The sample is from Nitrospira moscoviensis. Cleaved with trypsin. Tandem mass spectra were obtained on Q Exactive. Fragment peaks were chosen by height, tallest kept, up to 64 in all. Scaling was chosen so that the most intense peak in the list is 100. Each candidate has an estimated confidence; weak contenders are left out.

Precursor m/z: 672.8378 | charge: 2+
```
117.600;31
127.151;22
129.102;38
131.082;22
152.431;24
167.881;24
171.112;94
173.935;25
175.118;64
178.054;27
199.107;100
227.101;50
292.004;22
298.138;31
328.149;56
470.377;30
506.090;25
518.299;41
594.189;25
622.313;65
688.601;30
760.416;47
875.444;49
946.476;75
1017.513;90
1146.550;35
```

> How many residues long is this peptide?
The peptide is 12 residues long.

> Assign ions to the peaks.
175.12 y_1 +R, 518.30 y_4 +QSK, 760.42 y_6 +IE, 875.44 y_7 +D, 946.48 y_8 +A, 1017.51 y_9 +A, 1146.55 y_10 +E, 622.31 y_11²⁺ +P, 199.11 b_2 +TP, 328.15 b_3 +E, 171.11 a_2, 227.10 int PE, 298.14 int PEA

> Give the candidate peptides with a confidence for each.
  TPEAADIEQSKR (0.99)